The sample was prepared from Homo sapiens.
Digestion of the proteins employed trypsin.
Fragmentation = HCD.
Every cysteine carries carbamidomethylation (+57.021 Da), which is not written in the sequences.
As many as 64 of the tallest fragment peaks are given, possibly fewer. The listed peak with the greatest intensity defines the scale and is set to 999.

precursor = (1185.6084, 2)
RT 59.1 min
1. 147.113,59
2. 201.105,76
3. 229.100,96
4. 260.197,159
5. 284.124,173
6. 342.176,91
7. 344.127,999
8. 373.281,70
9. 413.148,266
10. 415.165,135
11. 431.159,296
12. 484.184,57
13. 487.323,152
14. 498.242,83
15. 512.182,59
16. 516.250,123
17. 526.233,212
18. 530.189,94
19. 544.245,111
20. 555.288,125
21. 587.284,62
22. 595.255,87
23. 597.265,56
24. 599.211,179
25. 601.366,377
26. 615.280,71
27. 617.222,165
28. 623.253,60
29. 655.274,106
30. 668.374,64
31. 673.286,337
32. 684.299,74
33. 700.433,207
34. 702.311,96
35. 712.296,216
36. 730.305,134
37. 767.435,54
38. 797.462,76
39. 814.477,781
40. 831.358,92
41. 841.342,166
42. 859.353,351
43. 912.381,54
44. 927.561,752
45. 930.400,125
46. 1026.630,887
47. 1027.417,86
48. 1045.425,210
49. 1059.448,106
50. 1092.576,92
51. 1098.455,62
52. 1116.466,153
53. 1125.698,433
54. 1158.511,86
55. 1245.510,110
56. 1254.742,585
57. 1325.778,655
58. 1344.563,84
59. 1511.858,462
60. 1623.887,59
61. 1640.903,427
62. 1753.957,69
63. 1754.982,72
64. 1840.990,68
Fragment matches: 147.113 -> y_1 +K, 260.197 -> y_2 +L, 373.281 -> y_3 +I, 487.323 -> y_4 +N, 601.366 -> y_5 +N, 700.433 -> y_6 +V, 814.477 -> y_7 +N, 927.561 -> y_8 +I, 1026.630 -> y_9 +V, 1125.698 -> y_10 +V, 1254.742 -> y_11 +E, 1325.778 -> y_12 +A, 1511.858 -> y_13 +W, 1640.903 -> y_14 +E, 1092.576 -> y_19++, 284.124 -> b_3 +DAP, 415.165 -> b_4 +M, 530.189 -> b_5 +D, 617.222 -> b_6 +S, 730.305 -> b_7 +I, 859.353 -> b_8 +E, 1045.425 -> b_9 +W, 1116.466 -> b_10 +A, 1245.510 -> b_11 +E, 512.182 -> b_5-H2O, 599.211 -> b_6-H2O, 712.296 -> b_7-H2O, 841.342 -> b_8-H2O, 1027.417 -> b_9-H2O, 1098.455 -> b_10-H2O, 702.311 -> a_7, 831.358 -> a_8, 201.105 -> int(PM-CO), 229.100 -> int(PM), 342.176 -> int(NNI), 344.127 -> int(PMD), 431.159 -> int(PMDS), 544.245 -> int(PMDSI), 673.286 -> int(PMDSIE)
Proposed peptides:
* DAPMDSIEWAEVVINVNNILK | 99%
Mods: none; Elemental formula: C105H168N26O34S; Monoisotopic mass: 2369.1937 Da; Share of listed intensity explained: 82%; Protein: Nuclear pore complex protein Nup133 (NUP133, Q8WUM0); Position in protein: 713-733; Taxon: Homo sapiens; Neutral mass: 2369.202 Da; Order not shown by the fragments: D1-A2